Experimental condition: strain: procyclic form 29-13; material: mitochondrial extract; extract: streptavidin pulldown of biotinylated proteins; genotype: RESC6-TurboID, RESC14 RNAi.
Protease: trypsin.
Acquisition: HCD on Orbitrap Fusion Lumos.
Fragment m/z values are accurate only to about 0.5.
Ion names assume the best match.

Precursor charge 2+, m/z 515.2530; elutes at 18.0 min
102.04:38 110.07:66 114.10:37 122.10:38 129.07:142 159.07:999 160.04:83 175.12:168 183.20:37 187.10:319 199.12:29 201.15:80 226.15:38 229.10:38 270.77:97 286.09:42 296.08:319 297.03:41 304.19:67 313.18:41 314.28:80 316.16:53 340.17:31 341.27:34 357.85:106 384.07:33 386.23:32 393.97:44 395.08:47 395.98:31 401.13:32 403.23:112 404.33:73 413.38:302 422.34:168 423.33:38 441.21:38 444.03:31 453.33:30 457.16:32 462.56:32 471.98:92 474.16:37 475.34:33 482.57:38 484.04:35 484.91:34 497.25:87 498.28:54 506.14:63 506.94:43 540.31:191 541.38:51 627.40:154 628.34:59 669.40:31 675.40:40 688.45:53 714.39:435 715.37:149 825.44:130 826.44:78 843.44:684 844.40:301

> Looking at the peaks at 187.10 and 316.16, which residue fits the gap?
Measured gap 129.06 versus residue mass 129.04: a match to glutamate (E).

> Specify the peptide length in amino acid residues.
It contains 9 residues.

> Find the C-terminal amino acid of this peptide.
Arginine, symbol R.

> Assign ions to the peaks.
- 175.12: y1
- 304.19: y2
- 540.31: y4
- 270.77: y4²⁺
- 714.39: y6
- 357.85: y6²⁺
- 843.44: y7
- 422.34: y7²⁺
- 471.98: y8²⁺
- 187.10: b2
- 316.16: b3
- 825.44: y7-H2O
- 413.38: y7-H2O²⁺
- 159.07: a2
- 403.23: y3 or b4
- 627.40: y5 or b6
- 110.07: Imm-H
- 541.38: y4 iso1
- 715.37: y6 iso1
- 844.40: y7 iso1

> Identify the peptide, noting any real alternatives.
SVESSHVER (0.99)

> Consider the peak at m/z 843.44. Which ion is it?
Peak at m/z 843.44, assigned y7: the last 7 residues (ESSHVER), charge 1+.

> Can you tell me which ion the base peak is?
At m/z 159.07 the ion is a2, which denotes the first 2 residues (SV), charge 1+, minus CO.